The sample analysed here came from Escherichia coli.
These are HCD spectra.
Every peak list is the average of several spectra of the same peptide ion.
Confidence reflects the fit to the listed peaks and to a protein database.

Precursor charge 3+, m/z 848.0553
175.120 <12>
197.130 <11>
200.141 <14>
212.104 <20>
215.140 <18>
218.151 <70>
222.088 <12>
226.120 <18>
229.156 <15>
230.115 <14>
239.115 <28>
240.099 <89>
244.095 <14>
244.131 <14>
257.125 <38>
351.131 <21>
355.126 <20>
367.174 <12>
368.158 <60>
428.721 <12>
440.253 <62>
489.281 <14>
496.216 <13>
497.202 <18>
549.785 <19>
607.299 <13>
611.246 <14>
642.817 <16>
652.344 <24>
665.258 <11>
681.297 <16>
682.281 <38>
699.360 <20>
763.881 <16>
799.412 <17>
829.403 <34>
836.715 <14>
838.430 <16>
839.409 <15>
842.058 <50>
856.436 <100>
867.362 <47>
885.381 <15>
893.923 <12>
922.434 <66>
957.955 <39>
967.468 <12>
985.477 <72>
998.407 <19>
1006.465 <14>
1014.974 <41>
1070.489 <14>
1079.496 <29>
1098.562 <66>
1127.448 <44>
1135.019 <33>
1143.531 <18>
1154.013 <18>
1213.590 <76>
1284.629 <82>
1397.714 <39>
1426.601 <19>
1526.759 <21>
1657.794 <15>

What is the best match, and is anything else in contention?
QQQENAGEMELADLEGFYRDAK
Confidence: 99%

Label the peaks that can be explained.
  218.151 y2
  489.281 y4
  652.344 y5
  799.412 y6
  856.436 y7
  428.721 y7(2+)
  985.477 y8
  1098.562 y9
  549.785 y9(2+)
  1213.590 y10
  607.299 y10(2+)
  1284.629 y11
  642.817 y11(2+)
  1397.714 y12
  699.360 y12(2+)
  1526.759 y13
  763.881 y13(2+)
  1657.794 y14
  829.403 y14(2+)
  893.923 y15(2+)
  922.434 y16(2+)
  957.955 y17(2+)
  1014.974 y18(2+)
  1079.496 y19(2+)
  1143.531 y20(2+)
  257.125 b2
  885.381 b8
  200.141 y2-H2O
  838.430 y7-H2O
  839.409 y7-NH3
  967.468 y8-H2O
  1006.465 y18-NH3(2+)
  1070.489 y19-H2O(2+)
  1135.019 y20-NH3(2+)
  239.115 b2-H2O
  240.099 b2-NH3
  367.174 b3-H2O
  368.158 b3-NH3
  496.216 b4-H2O
  497.202 b4-NH3
  611.246 b5-NH3
  681.297 b6-H2O
  682.281 b6-NH3
  867.362 b8-H2O
  998.407 b9-H2O
  1127.448 b10-H2O
  1426.601 b13-H2O
  1154.013 b20-H2O(2+)
  842.058 p-H2O(3+)
  244.095 int(EN)

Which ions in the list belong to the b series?
b2 and b8.

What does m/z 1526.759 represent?
At m/z 1526.759 the ion is y13, which denotes the last 13 residues (ELADLEGFYRDAK), charge 1+.

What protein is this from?
Arginine--tRNA ligase (argS, P11875), residues 176 to 197.